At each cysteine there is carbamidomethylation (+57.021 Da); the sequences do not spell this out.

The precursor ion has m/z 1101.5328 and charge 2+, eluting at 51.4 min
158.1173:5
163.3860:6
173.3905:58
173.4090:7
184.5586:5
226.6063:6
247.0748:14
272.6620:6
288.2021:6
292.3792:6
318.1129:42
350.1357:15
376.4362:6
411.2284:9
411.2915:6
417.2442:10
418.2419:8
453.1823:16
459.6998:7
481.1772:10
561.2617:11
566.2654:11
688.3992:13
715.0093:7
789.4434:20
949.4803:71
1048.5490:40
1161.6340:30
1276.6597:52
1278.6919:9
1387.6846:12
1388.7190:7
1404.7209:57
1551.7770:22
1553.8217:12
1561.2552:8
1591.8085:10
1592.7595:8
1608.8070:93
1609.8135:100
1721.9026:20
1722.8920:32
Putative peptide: MDAYLGFQDLVCTSALELR
Estimated probability: 0.99
Modifications: only the fixed ones | Matched intensity: 76% | Cleavages seen: 14 of 18 | From protein: NAD-specific glutamate dehydrogenase (gdhB, A0A0D8FYP6) | Protein positions: 1368-1386 | Residues whose order the peaks leave open: M1-D2, S14-L16, L18-R19
Annotation:
288.2021: y2
417.2442: y3
688.3992: y6
789.4434: y7
949.4803: y8
1048.5490: y9
1161.6340: y10
1276.6597: y11
1404.7209: y12
1551.7770: y13
1608.8070: y14
1721.9026: y15
247.0748: b2
318.1129: b3
481.1772: b4
1387.6846: y12-NH3
453.1823: a4
350.1357: int. DAY
1609.8135: y14 isotope
1722.8920: y15 isotope

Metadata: Sampled organism(s): Ferrimicrobium acidiphilum DSM 19497. The protein sample was treated with trypsin for digestion. The instrument in this experiment was Orbitrap Fusion; ions were fragmented by HCD.